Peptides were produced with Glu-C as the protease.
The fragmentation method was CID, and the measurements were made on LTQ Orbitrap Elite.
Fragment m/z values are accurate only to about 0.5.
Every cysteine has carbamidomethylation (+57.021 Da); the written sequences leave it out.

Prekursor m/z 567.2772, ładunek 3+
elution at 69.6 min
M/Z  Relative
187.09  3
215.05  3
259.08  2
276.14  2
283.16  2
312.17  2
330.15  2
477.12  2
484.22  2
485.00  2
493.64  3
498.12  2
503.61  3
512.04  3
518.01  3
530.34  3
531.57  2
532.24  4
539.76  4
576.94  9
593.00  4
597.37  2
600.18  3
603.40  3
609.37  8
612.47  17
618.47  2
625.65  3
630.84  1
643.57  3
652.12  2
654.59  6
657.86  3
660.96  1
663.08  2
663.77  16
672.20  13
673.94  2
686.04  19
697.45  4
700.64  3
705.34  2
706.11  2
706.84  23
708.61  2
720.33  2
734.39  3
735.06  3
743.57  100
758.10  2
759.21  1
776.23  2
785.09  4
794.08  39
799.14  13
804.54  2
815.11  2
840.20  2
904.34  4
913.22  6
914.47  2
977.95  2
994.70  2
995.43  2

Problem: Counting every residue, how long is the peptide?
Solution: 15 residues.

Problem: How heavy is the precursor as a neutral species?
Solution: 1698.810 Da, which is the difference m/z − 1.00728 multiplied by 3.

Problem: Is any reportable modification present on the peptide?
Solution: No, none.

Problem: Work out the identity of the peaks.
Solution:
| m/z | ion |
|---|---|
| 276.14 | y2+ +KE |
| 576.94 | y10++ |
| 612.47 | y11++ +A |
| 686.04 | y12++ +F |
| 743.57 | y13++ +D |
| 794.08 | y14++ +T |
| 215.05 | b2+ +IT |
| 995.43 | b9+ |
| 530.34 | b5-H2O+ |

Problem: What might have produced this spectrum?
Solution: ITDFAGQYVKDADKE 99%

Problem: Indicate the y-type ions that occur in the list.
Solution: y2, y10, y11, y12, y13 and y14.

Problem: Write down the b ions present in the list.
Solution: b2 and b9.

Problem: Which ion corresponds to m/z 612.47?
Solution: That peak, m/z 612.47, is y11++: the last 11 residues (AGQYVKDADKE), charge 2+.